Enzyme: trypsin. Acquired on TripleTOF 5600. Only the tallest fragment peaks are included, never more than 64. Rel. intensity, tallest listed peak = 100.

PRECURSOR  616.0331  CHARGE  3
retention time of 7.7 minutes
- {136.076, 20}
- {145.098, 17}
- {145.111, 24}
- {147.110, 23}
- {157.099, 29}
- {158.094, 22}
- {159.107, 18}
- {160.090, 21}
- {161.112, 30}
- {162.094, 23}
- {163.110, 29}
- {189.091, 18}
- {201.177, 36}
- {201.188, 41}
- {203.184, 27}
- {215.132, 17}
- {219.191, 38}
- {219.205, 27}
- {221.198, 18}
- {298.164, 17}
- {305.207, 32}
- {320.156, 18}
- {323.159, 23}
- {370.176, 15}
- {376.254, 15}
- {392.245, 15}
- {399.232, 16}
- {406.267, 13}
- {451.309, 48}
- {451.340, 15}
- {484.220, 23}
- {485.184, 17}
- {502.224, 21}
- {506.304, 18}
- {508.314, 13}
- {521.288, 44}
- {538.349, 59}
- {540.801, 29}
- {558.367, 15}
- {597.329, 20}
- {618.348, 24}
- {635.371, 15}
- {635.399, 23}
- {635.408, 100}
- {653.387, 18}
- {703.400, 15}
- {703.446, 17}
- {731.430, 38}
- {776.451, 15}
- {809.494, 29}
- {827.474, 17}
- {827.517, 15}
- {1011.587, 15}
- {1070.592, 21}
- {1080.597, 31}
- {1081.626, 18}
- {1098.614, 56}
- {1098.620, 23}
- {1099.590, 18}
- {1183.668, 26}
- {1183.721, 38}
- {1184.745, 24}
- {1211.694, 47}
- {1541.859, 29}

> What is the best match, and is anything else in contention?
(itraq8)-PRPATPSSLPSK(itraq8)
Probability: 99%
Other contenders: none found

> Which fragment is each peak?
y1 +K(itraq8) = 451.309 | y2 +S = 538.349 | y3 +P = 635.399 | b2 +(itraq8)-PR = 558.367 | b5 +PAT = 827.517 | b7 +PS = 1011.587 | b7++ = 506.304 | b8 +S = 1098.620 | b9 +L = 1211.694 | b5-H2O = 809.494 | b8-H2O = 1080.597 | b8-H2O++ = 540.801

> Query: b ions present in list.
b2, b5, b7, b8 and b9.